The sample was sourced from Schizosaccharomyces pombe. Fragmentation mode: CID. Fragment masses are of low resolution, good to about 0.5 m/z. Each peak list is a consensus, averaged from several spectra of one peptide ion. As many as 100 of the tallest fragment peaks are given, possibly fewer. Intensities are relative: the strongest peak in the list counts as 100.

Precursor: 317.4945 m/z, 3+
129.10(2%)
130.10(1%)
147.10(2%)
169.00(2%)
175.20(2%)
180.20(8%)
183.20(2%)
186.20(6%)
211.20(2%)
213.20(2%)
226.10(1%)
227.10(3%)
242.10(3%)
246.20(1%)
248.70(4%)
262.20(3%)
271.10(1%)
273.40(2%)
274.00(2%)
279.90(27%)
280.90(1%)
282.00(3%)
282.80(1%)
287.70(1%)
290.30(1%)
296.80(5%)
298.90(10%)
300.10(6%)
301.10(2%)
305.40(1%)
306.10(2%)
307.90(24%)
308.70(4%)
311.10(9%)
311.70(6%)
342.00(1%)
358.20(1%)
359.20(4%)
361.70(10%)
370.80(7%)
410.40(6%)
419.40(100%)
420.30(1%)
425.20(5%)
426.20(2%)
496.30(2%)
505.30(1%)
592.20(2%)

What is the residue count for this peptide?
The peptide has 8 residues.

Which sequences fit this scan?
LPEDHPSR [very high]

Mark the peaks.
mz,ion
180.20,y3++
248.70,y4++
262.20,y2
279.90,y7+++
296.80,b5++
306.10,y5++
359.20,y3
361.70,y6-H2O++
370.80,y6++
419.40,y7++